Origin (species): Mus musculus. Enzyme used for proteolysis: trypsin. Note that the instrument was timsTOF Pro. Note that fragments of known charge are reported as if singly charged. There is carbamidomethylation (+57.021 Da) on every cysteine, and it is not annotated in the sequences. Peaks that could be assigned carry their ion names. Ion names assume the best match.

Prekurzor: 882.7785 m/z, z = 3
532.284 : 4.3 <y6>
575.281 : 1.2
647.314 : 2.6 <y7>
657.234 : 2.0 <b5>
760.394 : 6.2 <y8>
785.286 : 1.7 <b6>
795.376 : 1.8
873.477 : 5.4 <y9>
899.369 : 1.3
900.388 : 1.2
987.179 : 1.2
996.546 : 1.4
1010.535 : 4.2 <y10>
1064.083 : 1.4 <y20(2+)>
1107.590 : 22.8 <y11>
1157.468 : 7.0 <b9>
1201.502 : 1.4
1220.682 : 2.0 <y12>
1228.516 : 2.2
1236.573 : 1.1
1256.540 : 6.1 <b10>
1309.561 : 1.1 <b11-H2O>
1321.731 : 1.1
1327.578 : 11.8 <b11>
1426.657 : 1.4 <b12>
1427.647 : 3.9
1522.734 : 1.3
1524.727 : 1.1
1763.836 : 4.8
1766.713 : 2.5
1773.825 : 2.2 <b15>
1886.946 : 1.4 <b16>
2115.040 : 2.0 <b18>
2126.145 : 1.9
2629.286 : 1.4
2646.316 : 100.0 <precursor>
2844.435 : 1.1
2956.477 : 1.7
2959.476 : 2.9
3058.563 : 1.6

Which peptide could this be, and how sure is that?
TCEEHQLCVVAVLPHILDTGAAGR, 99%

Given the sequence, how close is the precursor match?
+3.1 ppm, based on a calculated m/z of 882.7757.

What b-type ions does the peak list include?
b5, b6, b9, b10, b11, b12, b15, b16 and b18.

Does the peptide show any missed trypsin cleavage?
No missed cleavages.

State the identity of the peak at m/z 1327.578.
At m/z 1327.578 the ion is b11, which denotes the first 11 residues (TCEEHQLCVVA), charge 1+.